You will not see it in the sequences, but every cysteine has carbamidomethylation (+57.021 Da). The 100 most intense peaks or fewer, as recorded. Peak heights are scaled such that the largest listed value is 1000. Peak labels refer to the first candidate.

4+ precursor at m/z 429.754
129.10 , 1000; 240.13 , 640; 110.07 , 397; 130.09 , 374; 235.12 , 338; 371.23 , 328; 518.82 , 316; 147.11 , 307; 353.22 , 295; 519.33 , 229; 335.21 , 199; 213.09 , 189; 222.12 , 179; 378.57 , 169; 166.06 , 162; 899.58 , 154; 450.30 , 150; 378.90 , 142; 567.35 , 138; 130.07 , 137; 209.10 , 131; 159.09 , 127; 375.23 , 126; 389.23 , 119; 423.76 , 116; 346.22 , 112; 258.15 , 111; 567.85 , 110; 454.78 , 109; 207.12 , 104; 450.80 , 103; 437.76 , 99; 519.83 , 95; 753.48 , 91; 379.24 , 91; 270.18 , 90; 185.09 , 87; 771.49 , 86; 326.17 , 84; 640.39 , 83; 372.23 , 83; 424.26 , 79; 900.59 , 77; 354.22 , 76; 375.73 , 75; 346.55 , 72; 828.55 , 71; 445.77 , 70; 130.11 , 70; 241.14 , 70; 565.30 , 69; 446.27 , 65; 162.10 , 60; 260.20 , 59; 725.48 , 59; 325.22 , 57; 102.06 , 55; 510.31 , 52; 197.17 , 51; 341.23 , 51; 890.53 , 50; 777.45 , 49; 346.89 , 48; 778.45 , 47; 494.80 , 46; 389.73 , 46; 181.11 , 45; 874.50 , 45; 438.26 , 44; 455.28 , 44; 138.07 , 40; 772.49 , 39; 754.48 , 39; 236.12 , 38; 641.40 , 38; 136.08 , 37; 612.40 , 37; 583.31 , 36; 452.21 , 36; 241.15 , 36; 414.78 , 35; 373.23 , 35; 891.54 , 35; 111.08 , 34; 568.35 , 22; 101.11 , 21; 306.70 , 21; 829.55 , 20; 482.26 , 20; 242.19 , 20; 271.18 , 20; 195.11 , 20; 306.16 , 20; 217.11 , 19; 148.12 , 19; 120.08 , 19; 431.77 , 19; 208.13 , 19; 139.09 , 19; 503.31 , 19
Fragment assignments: 147.11 is y1 +K, 260.20 is y2 +L, 828.55 is y6, 414.78 is y6^2, 899.58 is y7 +A, 450.30 is y7^2, 518.82 is y8^2 +H, 346.22 is y8^3, 567.35 is y9^2 +P, 378.57 is y9^3, 258.15 is b2 +EK, 371.23 is b3 +I, 583.31 is b5 +PD, 129.10 is y1-H2O, 130.09 is y1-NH3, 242.19 is y2-H2O, 510.31 is y8-NH3^2, 240.13 is b2-H2O, 353.22 is b3-H2O, 565.30 is b5-H2O, 102.06 is a1, 181.11 is internal HA-CO, 185.09 is internal PD-CO, 207.12 is internal PH-CO, 209.10 is internal HA, 213.09 is internal PD, 235.12 is internal PH, 306.16 is internal PHA, 326.17 is internal IPD, 341.23 is internal ALR, 101.11 is imm K, 110.07 is imm H, 159.09 is imm W, 111.08 is imm H isotope, 130.11 is y1-H2O isotope, 148.12 is y1 isotope, 208.13 is internal PH-CO isotope, 236.12 is internal PH isotope, 241.14 is b2-H2O isotope, 346.55 is y8^3 isotope, 346.89 is y8^3 2nd isotope, 354.22 is b3-H2O isotope, 372.23 is b3 isotope, 373.23 is b3 2nd isotope, 378.90 is y9^3 isotope, 379.24 is y9^3 2nd isotope, 450.80 is y7^2 isotope, 519.33 is y8^2 isotope, 519.83 is y8^2 2nd isotope, 567.85 is y9^2 isotope, 568.35 is y9^2 2nd isotope, 829.55 is y6 isotope, 900.59 is y7 isotope
Best hit: EKIPDPHALRLWLK (secure)
Modified residues: none
Molecular formula: C81H130N22O19
Explained intensity: 72%
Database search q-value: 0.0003
From protein: Oxaloacetate tautomerase FAHD1, mitochondrial (Fahd1, Q8R0F8)
Species: Mus musculus
Order taken from the database: E1-K2, P4-D5, L9-W12

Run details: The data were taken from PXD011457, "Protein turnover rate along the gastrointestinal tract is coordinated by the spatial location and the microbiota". Sample species: Mus musculus. Epithelial cells were lysed in boiling SDS buffer, digested with LysC by FASP and fractionated by SAX into pH fractions. Mucus samples were prepared by FASP with guanidinium chloride. Analysis was by nanoLC-MS/MS on a Q Exactive. Recorded for this sample: fraction: SAX fraction pH 3. MS/MS fragmentation: HCD.